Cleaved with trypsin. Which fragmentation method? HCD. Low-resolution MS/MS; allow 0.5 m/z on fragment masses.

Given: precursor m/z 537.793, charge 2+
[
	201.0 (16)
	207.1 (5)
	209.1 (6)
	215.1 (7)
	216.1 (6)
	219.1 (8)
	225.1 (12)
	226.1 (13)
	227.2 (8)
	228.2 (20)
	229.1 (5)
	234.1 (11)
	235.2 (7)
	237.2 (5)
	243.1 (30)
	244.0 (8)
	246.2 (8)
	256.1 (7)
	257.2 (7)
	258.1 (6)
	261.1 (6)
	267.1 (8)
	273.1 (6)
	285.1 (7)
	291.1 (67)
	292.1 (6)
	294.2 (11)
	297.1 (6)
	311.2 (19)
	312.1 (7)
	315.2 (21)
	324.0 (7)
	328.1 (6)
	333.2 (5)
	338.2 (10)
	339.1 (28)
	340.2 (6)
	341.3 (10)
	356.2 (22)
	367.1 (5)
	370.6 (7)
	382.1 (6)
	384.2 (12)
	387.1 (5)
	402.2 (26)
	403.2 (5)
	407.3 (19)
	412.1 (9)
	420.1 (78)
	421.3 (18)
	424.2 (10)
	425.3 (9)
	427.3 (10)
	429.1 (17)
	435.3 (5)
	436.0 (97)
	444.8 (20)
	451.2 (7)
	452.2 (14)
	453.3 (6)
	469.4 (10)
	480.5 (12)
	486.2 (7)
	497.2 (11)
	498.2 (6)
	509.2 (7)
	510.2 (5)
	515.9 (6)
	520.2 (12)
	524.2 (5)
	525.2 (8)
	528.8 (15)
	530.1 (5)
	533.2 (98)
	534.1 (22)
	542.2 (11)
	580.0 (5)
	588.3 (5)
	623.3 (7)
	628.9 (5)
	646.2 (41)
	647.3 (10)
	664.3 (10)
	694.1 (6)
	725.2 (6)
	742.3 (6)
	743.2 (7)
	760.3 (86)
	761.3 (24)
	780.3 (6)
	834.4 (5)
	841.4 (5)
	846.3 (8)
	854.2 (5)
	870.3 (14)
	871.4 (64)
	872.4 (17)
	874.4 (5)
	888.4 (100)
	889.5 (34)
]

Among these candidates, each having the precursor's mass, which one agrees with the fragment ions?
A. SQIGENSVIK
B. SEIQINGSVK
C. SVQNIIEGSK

C, SVQNIIEGSK.

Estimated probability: 99%
Identified fragments: y2 = 234.1, y3 = 291.1, y4 = 420.1, y5 = 533.2, y5²⁺ = 267.1, y6 = 646.2, y7 = 760.3, y8 = 888.4, y8²⁺ = 444.8, b4 = 429.1, b5 = 542.2, b8 = 841.4, y3-H2O = 273.1, y8-NH3 = 871.4, b3-H2O = 297.1, b4-NH3 = 412.1, b5-H2O = 524.2, b5-NH3 = 525.2, parent-H2O²⁺ = 528.8, y4+i = 421.3, y5+i = 534.1, y6+i = 647.3, y7+i = 761.3, y8-NH3+i = 872.4, y8+i = 889.5